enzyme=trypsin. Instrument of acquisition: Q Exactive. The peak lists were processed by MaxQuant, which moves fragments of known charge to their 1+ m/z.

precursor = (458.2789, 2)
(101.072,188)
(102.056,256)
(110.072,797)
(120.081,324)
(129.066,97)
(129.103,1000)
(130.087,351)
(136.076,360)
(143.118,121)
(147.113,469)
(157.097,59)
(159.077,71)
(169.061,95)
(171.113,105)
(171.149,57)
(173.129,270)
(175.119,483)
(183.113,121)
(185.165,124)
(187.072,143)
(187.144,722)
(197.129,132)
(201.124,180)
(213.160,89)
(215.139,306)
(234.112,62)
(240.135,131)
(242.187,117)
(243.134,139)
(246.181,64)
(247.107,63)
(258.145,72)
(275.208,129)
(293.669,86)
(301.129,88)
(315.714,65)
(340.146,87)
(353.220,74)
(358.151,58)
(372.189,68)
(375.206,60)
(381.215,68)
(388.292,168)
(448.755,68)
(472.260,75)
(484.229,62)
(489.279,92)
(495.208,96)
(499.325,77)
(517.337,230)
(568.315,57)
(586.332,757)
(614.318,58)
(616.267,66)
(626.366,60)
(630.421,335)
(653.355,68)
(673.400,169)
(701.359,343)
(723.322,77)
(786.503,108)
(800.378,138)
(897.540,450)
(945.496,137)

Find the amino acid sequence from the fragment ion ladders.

Charge 2+ and m/z 458.2789 put the neutral mass of the precursor at 914.543 Da.

For the y series, read from the C-terminus and start from water plus a proton (19.018):
y1 147.113: +128.095 = K
y2 275.208: +128.095 = K
y3 388.292: +113.084 = L/I
y4 517.337: +129.045 = E
y5 630.421: +113.084 = L/I
y? 786.503: +156.082 = perhaps R, or G + V (order unknown)
From the end of the y ladder to the whole peptide (MH+): 129.05 = E

So far the sequence reads E(156.082 Da)LELKK, with masses in place of the unread parts. Leu and Ile weigh the same, so both are written L.

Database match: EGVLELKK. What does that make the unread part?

- GV: calculated 156.090, observed 156.082
Its calculated mass is 914.544 Da, and the precursor gives 914.543.

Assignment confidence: near certain
Ions assigned:
| m/z | ion |
|---|---|
| 129.103 | y1-H2O |
| 147.113 | y1 |
| 130.087 | y1-NH3 |
| 630.421 | y5 |
| 102.056 | a1 |
| 517.337 | y4 |
| 388.292 | y3 |
| 187.072 | b2 |
| 275.208 | y2 |
| 786.503 | y7 |
| 169.061 | b2-H2O |
| 499.325 | y4-H2O |
| 258.145 | a3 |
| 159.077 | a2 |
| 381.215 | b4-H2O |
| 315.714 | y5 2+ |